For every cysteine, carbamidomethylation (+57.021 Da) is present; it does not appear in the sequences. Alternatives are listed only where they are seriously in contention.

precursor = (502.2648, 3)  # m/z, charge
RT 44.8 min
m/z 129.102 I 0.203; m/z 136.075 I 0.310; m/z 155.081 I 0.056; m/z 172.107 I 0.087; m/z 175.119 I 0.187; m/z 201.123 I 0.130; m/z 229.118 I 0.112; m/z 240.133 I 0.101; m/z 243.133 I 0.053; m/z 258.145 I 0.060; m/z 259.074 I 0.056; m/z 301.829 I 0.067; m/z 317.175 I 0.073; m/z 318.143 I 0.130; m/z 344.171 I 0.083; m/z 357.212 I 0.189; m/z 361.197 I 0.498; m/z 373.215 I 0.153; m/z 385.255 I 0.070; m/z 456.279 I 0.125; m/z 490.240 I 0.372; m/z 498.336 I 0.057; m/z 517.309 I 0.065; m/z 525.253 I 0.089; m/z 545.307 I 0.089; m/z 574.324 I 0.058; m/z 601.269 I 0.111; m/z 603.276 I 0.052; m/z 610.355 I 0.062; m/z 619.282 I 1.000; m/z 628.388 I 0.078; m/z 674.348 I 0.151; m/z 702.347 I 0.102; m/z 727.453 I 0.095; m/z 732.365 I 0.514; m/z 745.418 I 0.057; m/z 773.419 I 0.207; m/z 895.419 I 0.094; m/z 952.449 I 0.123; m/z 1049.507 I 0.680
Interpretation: VEKVPGYLEEWR
How sure: 99%
Competing matches: n/a
Formula: C70H105N17O20
Mass error: +0.3 ppm
Explained intensity: 77%
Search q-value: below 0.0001
Protein match: Flavin-nucleotide-binding protein (SMACR_03861, A0A8S8ZK57)
Location: 231-242
Taxon: Sordaria macrospora
Precursor neutral mass: 1503.773 Da
Residues the ladder does not order: V1-E2
Assigned peaks: immonium Y 136.08, int(PG) 155.08, y1 175.12, a2 201.12, b2 229.12, int(EK-H2O) 240.13, int(LE) 243.13, int(EK) 258.15, int(PGY) 318.14, y2-NH3 344.17, b3 357.21, y2 361.20, b4 456.28, y3 490.24, y8++ 525.25, y4-H2O 601.27, b6 610.36, y4 619.28, y5 732.37, a7 745.42, b7 773.42, y7 952.45, y8 1049.51

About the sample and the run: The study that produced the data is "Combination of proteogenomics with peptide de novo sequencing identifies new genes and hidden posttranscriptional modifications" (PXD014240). In terms of species, the sample is from Sordaria macrospora. The sample: strain: R19027 (wild type); genotype: wild type; genome: PRJNA391581; material: mycelium; time: 7 days; medium: BMM liquid medium; method: trypsin digestion, pH 8. The protease used was trypsin.